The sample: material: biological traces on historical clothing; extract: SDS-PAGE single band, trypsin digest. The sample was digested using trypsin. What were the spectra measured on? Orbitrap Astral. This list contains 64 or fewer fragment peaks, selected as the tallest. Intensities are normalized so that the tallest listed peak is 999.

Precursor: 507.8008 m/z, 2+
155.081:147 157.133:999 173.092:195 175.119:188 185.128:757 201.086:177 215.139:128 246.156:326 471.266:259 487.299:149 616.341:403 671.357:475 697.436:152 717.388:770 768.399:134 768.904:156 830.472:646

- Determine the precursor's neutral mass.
  1013.587 Da, found by subtracting 1.00728 from the m/z and multiplying the difference by 2.

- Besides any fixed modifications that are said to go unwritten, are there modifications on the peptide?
  No.

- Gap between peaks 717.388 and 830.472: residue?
  Gap of 113.084 observed, consistent with residue mass 113.084 for leucine or isoleucine (L/I).

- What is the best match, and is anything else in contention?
  ALLTEQLAR (confidence 99%)

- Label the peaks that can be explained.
  157.133,a2
175.119,y1
185.128,b2
215.139,int. LT
246.156,y2
487.299,y4
616.341,y5
717.388,y6
830.472,y7

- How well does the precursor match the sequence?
  By calculation the m/z is 507.8007, which means an error of +0.1 ppm.

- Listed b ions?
  b2.